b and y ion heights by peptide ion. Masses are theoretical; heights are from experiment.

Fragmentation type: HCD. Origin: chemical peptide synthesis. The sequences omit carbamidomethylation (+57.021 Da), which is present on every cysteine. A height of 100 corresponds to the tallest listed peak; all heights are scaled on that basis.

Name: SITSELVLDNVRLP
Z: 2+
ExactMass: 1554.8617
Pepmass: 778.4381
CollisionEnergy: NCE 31
mz_values: [116.071, 201.123, 302.171, 385.256, 598.367, 713.394, 826.478, 925.547, 1038.631, 1167.673, 1254.705]
intensity_values: [27, 36, 17, 27, 49, 37, 100, 85, 57, 37, 29]
annotation: ["y1", "b2", "b3", "y3", "y5", "y6", "y7", "y8", "y9", "y10", "y11"]

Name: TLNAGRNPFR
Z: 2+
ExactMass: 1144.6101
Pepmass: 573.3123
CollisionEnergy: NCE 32
mz_values: [175.119, 215.139, 329.182, 400.219, 409.225, 419.240, 457.241, 466.246, 522.789, 533.283, 613.342, 727.385, 746.406, 971.506]
intensity_values: [100, 48, 10, 3, 9, 18, 5, 14, 11, 35, 10, 19, 3, 34]
annotation: ["y1", "b2", "b3", "b4", "y7²⁺", "y3", "b5", "y8²⁺", "y9²⁺", "y4", "b6", "b7", "y6", "b9"]

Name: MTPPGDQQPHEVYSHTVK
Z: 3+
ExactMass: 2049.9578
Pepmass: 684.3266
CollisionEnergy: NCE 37
mz_values: [147.113, 233.095, 246.181, 347.229, 484.288, 571.320, 659.298, 734.383, 861.416, 962.494, 1099.553, 1196.606]
intensity_values: [58, 55, 45, 52, 33, 37, 38, 47, 100, 35, 39, 83]
annotation: ["y1", "b2", "y2", "y3", "y4", "y5", "b12²⁺", "y6", "y15²⁺", "y8", "y9", "y10"]

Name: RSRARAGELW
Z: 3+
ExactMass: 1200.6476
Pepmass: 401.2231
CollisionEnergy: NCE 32
mz_values: [205.097, 314.194, 318.181, 378.223, 401.714, 442.744, 499.286]
intensity_values: [58, 5, 8, 27, 17, 100, 27]
annotation: ["y1", "b5²⁺", "y2", "b7²⁺", "y7²⁺", "b8²⁺", "b9²⁺"]

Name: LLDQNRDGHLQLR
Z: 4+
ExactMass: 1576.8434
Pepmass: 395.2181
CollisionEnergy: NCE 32
mz_values: [175.119, 227.175, 265.176, 288.203, 333.706, 342.202, 362.217, 370.204, 388.204, 412.890, 416.262, 419.730, 430.890, 451.232, 488.927, 497.781, 525.260, 529.346, 554.802, 584.304, 618.831, 645.831, 666.405, 676.345, 723.426, 838.453, 912.453]
intensity_values: [43, 8, 3, 20, 19, 1, 36, 1, 1, 20, 71, 4, 1, 43, 22, 8, 2, 100, 37, 1, 52, 1, 4, 92, 10, 4, 1]
annotation: ["y1", "b2", "y4²⁺", "y2", "y5²⁺", "b3", "y6²⁺", "y9³⁺", "b10³⁺", "y10³⁺", "y3", "y7²⁺", "b11³⁺", "y11³⁺", "y12³⁺", "y8²⁺", "b9²⁺", "y4", "y9²⁺", "b5", "y10²⁺", "b11²⁺", "y5", "y11²⁺", "y6", "y7", "b8"]

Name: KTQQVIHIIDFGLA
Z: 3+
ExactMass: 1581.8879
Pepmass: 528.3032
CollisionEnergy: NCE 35
mz_values: [203.139, 230.150, 260.160, 293.171, 358.208, 418.243, 474.785, 486.267, 531.327, 585.336, 588.840, 613.351, 662.375, 677.380, 690.885, 698.420, 747.427, 748.424, 835.478, 948.562, 1061.647, 1176.674, 1380.763]
intensity_values: [15, 2, 1, 1, 1, 100, 48, 1, 20, 5, 86, 1, 14, 5, 62, 15, 2, 1, 15, 7, 2, 1, 1]
annotation: ["y2", "b2", "y3", "b5²⁺", "b3", "b7²⁺", "b8²⁺", "b4", "b9²⁺", "b5", "b10²⁺", "y11²⁺", "b11²⁺", "y12²⁺", "b12²⁺", "b6", "b13²⁺", "y7", "b7", "b8", "b9", "b10", "b12"]

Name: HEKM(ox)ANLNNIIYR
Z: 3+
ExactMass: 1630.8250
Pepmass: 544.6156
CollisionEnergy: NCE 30
mz_values: [175.119, 226.137, 267.109, 271.623, 307.142, 338.182, 364.163, 395.204, 396.722, 420.705, 451.266, 453.264, 477.727, 534.748, 545.804, 564.350, 591.290, 613.276, 619.322, 647.832, 678.393, 683.369, 727.319, 747.890, 792.436, 840.403, 905.520, 954.446, 1019.563, 1068.489, 1090.600, 1237.636]
intensity_values: [18, 1, 12, 1, 8, 31, 8, 3, 1, 12, 100, 3, 17, 24, 1, 46, 6, 9, 1, 1, 68, 5, 10, 5, 64, 4, 14, 3, 3, 2, 2, 1]
annotation: ["y1", "y3²⁺", "b2", "b4²⁺", "b5²⁺", "y2", "b6²⁺", "b3", "y6²⁺", "b7²⁺", "y3", "y7²⁺", "b8²⁺", "b9²⁺", "y9²⁺", "y4", "b10²⁺", "b5", "y10²⁺", "b11²⁺", "y5", "y11²⁺", "b6", "y12²⁺", "y6", "b7", "y7", "b8", "y8", "b9", "y9", "y10"]

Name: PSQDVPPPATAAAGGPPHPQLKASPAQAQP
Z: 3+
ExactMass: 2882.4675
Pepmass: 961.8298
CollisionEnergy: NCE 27
mz_values: [185.092, 313.151, 428.178, 527.246, 611.315, 624.299, 783.923, 1058.053, 1082.069, 1130.595, 1179.122, 1228.656, 1235.674, 1286.169]
intensity_values: [1, 4, 16, 39, 1, 5, 1, 2, 2, 10, 100, 5, 1, 2]
annotation: ["b2", "b3", "b4", "b5", "y6", "b6", "y15²⁺", "b22²⁺", "y23²⁺", "y24²⁺", "y25²⁺", "y26²⁺", "y12", "y27²⁺"]

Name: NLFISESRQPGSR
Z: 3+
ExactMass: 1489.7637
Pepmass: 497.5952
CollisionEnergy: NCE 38
mz_values: [175.119, 228.134, 319.172, 350.696, 375.203, 394.212, 416.225, 458.733, 502.249, 544.284, 558.791, 632.326, 688.868]
intensity_values: [41, 15, 11, 2, 11, 35, 24, 6, 49, 12, 62, 100, 4]
annotation: ["y1", "b2", "y3", "y6²⁺", "b3", "y7²⁺", "y4", "y8²⁺", "y9²⁺", "y5", "y10²⁺", "y11²⁺", "y12²⁺"]